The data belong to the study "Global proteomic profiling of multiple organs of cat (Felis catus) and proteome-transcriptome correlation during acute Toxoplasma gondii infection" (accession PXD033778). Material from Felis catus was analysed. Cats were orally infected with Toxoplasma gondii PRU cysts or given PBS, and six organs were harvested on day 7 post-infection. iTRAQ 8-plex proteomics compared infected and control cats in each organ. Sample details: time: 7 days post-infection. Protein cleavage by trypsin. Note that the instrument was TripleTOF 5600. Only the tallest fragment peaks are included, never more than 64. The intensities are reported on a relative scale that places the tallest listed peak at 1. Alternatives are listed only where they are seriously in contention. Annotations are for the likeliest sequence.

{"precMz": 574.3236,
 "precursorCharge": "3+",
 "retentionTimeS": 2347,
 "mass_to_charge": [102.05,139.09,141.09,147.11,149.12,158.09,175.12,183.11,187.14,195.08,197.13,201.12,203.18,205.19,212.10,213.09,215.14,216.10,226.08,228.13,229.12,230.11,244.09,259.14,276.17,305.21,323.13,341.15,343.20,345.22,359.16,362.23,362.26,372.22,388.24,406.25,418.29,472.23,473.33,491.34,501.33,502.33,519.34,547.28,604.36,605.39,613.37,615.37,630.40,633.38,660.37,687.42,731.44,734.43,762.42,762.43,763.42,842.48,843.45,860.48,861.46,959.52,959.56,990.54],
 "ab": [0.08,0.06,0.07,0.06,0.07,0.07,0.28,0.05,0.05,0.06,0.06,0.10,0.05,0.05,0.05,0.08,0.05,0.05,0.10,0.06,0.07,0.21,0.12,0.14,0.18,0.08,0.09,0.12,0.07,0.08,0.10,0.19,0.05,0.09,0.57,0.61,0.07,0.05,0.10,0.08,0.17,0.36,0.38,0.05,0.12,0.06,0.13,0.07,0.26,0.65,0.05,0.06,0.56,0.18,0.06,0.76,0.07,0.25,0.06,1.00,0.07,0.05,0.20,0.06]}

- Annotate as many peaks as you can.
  {"175.12": "y1", "276.17": "y2", "502.33": "y4", "630.40": "y5", "731.44": "y6", "860.48": "y7", "959.56": "y8", "406.25": "b1", "519.34": "b2", "633.38": "b3", "762.43": "b4", "990.54": "b6", "158.09": "y1-NH3", "259.14": "y2-NH3", "372.22": "y3-NH3", "613.37": "y5-NH3", "842.48": "y7-H2O", "843.45": "y7-NH3", "501.33": "b2-H2O", "615.37": "b3-H2O", "605.39": "a3", "187.14": "internal LT-CO", "197.13": "internal LT-H2O", "201.12": "internal EV-CO", "212.10": "internal TQ-H2O", "215.14": "internal LT", "216.10": "internal NE-CO", "226.08": "internal NE-H2O", "228.13": "internal IN", "229.12": "internal EV", "230.11": "internal TQ", "244.09": "internal NE", "341.15": "internal ETQ-H2O", "343.20": "internal TQI", "359.16": "internal ETQ", "102.05": "imm(E)"}

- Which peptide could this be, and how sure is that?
  (itraq8)-TINEVETQILTR
ID confidence: 99%

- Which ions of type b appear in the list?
  b1, b2, b3, b4 and b6.

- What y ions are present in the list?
  y1, y2, y4, y5, y6, y7 and y8.

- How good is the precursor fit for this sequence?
  Calculation gives m/z 574.3297, hence an error of -10.7 ppm.

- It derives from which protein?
  Actinin alpha 2 (ACTN2, A0ABI7XGL5), residues 734 to 745.